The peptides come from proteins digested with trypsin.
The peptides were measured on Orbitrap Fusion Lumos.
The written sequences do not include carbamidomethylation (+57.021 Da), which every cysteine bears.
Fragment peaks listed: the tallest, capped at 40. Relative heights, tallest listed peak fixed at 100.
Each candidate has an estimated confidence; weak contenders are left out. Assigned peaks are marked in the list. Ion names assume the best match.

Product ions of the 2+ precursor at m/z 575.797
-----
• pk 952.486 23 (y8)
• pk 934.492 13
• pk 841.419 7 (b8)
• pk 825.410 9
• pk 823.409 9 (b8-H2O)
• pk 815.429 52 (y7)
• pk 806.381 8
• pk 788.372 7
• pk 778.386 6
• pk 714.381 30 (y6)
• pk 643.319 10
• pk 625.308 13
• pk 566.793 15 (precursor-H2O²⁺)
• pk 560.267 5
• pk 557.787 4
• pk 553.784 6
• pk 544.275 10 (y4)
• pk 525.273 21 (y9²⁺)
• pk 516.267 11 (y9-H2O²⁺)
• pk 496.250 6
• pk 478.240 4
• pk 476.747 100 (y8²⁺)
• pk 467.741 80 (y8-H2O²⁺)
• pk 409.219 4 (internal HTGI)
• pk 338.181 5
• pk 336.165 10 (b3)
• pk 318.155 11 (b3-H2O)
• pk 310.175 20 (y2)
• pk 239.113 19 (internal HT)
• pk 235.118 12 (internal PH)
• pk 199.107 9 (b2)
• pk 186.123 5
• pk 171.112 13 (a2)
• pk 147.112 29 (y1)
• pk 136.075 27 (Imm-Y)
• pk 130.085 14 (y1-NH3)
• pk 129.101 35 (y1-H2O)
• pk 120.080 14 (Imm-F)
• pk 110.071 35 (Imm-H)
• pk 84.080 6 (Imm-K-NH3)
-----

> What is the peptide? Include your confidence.
TPHTGISFYK
Chance of being right: 99%
Alternatives: none found